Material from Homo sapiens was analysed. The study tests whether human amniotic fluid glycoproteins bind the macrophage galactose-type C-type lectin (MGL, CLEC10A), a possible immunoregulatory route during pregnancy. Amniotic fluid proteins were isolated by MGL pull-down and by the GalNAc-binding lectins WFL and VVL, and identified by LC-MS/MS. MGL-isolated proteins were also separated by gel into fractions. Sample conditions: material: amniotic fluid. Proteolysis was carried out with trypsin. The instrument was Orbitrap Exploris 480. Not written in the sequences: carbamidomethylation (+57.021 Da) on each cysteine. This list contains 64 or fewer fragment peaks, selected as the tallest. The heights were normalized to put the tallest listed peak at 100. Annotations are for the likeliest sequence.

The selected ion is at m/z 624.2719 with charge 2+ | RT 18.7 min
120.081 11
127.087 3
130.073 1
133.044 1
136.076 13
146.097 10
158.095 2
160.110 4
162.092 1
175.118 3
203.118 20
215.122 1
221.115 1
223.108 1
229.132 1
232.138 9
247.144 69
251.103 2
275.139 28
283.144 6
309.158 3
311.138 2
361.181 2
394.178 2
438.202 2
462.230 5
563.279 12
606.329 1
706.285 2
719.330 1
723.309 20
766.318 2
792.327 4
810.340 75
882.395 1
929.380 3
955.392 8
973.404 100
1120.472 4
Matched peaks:
| m/z | ion |
|---|---|
| 120.08 | immonium F |
| 133.04 | immonium C(cam) |
| 136.08 | immonium Y |
| 158.10 | y1-NH3 |
| 175.12 | y1 |
| 223.11 | YS-CO internal |
| 232.14 | y2 |
| 247.14 | a2 |
| 251.10 | YS internal |
| 275.14 | b2 |
| 283.14 | FY-CO internal |
| 311.14 | FY internal |
| 361.18 | y3 |
| 438.20 | b3 |
| 462.23 | y4 |
| 563.28 | y5 |
| 706.29 | y6-NH3 |
| 723.31 | y6 |
| 792.33 | y7-H2O |
| 810.34 | y7 |
| 955.39 | y8-H2O |
| 973.40 | y8 |
| 1120.47 | y9 |
Best match: [Delta:H(2)C(2)]-TFYSCTTEGR
ID confidence: 80%
Other candidates: none
Measured neutral mass: 1246.529 Da